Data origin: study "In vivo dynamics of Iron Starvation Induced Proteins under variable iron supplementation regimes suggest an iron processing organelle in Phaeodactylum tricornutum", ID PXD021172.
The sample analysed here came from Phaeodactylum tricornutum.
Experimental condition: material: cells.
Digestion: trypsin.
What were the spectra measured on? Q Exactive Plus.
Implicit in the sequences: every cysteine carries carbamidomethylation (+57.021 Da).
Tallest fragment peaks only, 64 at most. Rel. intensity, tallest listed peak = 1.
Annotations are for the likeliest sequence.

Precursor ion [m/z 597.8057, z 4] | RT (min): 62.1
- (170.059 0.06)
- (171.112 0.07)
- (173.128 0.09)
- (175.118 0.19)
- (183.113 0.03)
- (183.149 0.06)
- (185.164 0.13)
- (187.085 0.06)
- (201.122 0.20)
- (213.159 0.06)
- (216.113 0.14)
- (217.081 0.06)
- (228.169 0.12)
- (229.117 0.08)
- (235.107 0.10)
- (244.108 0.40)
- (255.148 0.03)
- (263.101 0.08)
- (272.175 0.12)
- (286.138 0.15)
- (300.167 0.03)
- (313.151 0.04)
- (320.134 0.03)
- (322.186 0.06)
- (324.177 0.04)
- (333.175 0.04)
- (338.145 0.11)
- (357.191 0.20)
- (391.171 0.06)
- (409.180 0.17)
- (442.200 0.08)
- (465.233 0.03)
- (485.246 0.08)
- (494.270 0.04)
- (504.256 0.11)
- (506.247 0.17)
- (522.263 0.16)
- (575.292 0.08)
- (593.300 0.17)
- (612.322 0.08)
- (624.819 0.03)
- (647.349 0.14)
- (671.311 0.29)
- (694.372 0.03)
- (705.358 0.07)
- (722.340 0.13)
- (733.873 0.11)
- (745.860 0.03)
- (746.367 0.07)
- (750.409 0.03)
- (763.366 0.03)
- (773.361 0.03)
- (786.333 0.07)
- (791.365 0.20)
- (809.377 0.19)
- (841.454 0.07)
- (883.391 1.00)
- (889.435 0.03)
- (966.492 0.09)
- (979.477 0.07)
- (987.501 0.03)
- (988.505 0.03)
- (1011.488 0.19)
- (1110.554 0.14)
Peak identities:
171.112  int. LG
173.128  int. SL-CO
175.118  y1
183.113  int. SL-H2O
185.164  int. IV-CO
201.122  int. SL
213.159  int. IV
216.113  int. GW-CO
217.081  int. ES
228.169  int. VK
244.108  int. GW
272.175  int. WI-CO
300.167  int. WI
320.134  b3-H2O
322.186  y2
338.145  b3
357.191  int. LGW
391.171  b4-H2O
409.180  b4
442.200  y7++
485.246  y3
494.270  a5
504.256  b5-H2O
506.247  y8++
522.263  b5
575.292  b6-H2O
593.300  b6
612.322  y10++
671.311  y5
705.358  y11++
722.340  b7
733.873  y12++
786.333  y6
791.365  b8-H2O
809.377  b8
883.391  y7
889.435  y15-H2O++
979.477  b10
1011.488  y8
1110.554  y9
Peptide matches:
- EAHALAESLGWIVKPDGEYFR [0.99]
Modified residues: none | Error: +1.1 ppm | Explained intensity: 80% | Cleavages seen: 17 of 20 | Protein match: Carbamate kinase (PHATRDRAFT_24238, B7GEM7) | Taxon: Phaeodactylum tricornutum | Stretches of unproven order: E1-H3, G17-E18